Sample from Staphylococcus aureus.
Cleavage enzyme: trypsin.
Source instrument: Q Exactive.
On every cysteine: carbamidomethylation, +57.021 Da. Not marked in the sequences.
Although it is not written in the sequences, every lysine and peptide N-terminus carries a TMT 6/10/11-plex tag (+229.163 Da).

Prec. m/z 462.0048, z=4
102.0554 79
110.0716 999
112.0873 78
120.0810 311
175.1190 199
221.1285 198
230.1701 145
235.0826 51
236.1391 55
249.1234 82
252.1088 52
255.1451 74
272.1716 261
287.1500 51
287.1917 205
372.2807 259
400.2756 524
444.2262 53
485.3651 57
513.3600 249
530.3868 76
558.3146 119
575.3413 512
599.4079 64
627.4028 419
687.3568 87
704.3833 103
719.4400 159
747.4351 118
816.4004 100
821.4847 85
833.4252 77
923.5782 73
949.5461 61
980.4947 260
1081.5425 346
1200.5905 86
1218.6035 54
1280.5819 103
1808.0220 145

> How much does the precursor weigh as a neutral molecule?
In daltons, 1843.990, from (m/z − 1.00728) × 4.

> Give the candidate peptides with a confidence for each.
GIINHTFEEFRPR, 0.99

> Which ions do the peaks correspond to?
110.0716 -> imm(H), 400.2756 -> b_2, 575.3413 -> y_4, 627.4028 -> b_4, 1081.5425 -> y_8, 120.0810 -> imm(F), 272.1716 -> y_2, 980.4947 -> y_7, 372.2807 -> a_2, 513.3600 -> b_3, 287.1917 -> b_1, 175.1190 -> y_1, 221.1285 -> int. TF-CO, 230.1701 -> whole tag, 558.3146 -> y_4-NH3, 747.4351 -> b_5-NH3, 704.3833 -> y_5, 816.4004 -> y_6-NH3, 687.3568 -> y_5-NH3, 1200.5905 -> y_9-H2O, 249.1234 -> int. TF, 102.0554 -> imm(E), 112.0873 -> imm(R-NH3), 833.4252 -> y_6, 255.1451 -> y_2-NH3, 599.4079 -> a_4, 485.3651 -> a_3, 1218.6035 -> y_9, 252.1088 -> int. NH

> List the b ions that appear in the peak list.
b1, b2, b3 and b4.

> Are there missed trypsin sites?
There are none.